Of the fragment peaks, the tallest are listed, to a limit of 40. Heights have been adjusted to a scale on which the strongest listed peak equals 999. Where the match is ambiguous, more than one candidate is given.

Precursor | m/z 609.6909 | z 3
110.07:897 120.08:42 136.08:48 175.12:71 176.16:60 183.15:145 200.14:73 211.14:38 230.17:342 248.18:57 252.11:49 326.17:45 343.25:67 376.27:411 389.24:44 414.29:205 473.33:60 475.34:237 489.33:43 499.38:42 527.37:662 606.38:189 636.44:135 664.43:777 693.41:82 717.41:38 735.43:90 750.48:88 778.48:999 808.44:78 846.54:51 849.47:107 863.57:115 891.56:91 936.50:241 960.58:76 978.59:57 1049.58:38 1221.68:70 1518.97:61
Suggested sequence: (tmt)-LALHNISNEMVK(tmt)
Conf.: almost certain, 99%
Close rivals: nothing close
Chemical formula: C75[13C]8H141N19[15N]2O22S
Monoisotopic mass: 1826.0490 Da
Precursor mass error: +1.0 ppm
Bond coverage: 11 of 11
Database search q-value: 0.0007
Protein: Trichohyalin-plectin-homology domain-containing protein (NEMVEDRAFT_v1g81851, A7RHV0)
Location: 38-49
Residues whose order the peaks leave open: none
Ion assignments:
- 110.07: imm(H)
- 230.17: intact tag
- 252.11: int(HN)
- 343.25: b1+
- 376.27: y1+
- 414.29: b2+
- 475.34: y2+
- 499.38: a3+
- 527.37: b3+
- 606.38: y3+
- 636.44: a4+
- 664.43: b4+
- 717.41: y4-H2O+
- 735.43: y4+
- 750.48: a5+
- 778.48: b5+
- 849.47: y5+
- 863.57: a6+
- 891.56: b6+
- 936.50: y6+
- 960.58: b7-H2O+
- 978.59: b7+
- 1049.58: y7+
- 1221.68: b9+

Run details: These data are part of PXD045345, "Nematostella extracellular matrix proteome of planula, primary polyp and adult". The sample material stems from Nematostella vectensis. Sample details: material: decellularized mesoglea (extracellular matrix). Protease used: trypsin. Instrument: Q Exactive.